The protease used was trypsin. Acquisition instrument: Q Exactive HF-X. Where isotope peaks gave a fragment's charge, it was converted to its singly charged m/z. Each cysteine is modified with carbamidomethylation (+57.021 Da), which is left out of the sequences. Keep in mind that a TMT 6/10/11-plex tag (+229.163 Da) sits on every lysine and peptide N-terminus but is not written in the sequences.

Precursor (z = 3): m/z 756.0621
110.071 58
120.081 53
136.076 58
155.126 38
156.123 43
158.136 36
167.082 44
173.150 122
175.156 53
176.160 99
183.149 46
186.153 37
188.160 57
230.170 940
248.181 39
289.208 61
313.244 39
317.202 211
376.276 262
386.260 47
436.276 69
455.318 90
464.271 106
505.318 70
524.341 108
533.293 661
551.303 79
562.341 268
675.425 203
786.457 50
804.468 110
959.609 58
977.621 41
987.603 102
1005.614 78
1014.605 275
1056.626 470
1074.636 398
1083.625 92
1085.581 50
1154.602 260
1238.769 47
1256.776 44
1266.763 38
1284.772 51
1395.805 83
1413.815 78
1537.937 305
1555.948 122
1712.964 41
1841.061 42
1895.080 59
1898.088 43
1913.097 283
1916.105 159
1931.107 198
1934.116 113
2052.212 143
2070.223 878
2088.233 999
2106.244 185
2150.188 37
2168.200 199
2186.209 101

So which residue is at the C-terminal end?
K, lysine.

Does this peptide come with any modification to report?
Yes, it bears phosphorylation on S3 and phosphorylation on S6.

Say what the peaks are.
ion	m/z
whole tag	230.170
b3-H3PO4	533.293
y10-H3PO4	1537.937
y7	1014.605
y3	562.341
y1	376.276
b6-H3PO4	1154.602
b1	317.202
y4	675.425
y5	804.468
b2	464.271
b5-H3PO4	987.603
y8-H3PO4	1083.625
y2	505.318
a2	436.276
a1	289.208
immonium F	120.081
b5	1085.581
y5-H2O	786.457

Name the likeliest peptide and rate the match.
SFS[+79.9663]PKS[+79.9663]PLELGEK 99%

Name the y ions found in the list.
y1, y2, y3, y4, y5 and y7.